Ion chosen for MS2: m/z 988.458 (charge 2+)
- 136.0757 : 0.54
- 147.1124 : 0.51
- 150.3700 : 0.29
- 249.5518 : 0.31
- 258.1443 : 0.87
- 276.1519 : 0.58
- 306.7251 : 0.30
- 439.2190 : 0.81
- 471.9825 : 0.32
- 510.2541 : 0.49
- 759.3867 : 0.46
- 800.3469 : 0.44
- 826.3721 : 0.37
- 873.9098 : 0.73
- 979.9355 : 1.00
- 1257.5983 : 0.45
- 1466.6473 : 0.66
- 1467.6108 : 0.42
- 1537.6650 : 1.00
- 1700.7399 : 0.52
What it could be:
* NDNDFIYRGELEAYEK [0.90]
PTMs: none
Monoisotopic mass: 1974.8959 Da
Cleavages seen: 7 of 15
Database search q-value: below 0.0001
Protein's organism: Bacillus atrophaeus
Peak assignments:
136.0757 Y immonium
147.1124 y1
258.1443 y2-H2O
276.1519 y2
439.2190 y3
510.2541 y4
759.3867 y12^2+
873.9098 y14^2+
979.9355 prec-NH3^2+
1257.5983 y10
1466.6473 b12
1537.6650 b13
1700.7399 b14

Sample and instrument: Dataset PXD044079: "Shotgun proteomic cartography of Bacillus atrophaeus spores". The sample was obtained from Bacillus atrophaeus ATCC 9372. The sample: strain: ATCC 9372; material: spores; extract: SDS-PAGE single band, trypsin digest. The proteins underwent trypsin digestion. Measured on Q Exactive HF.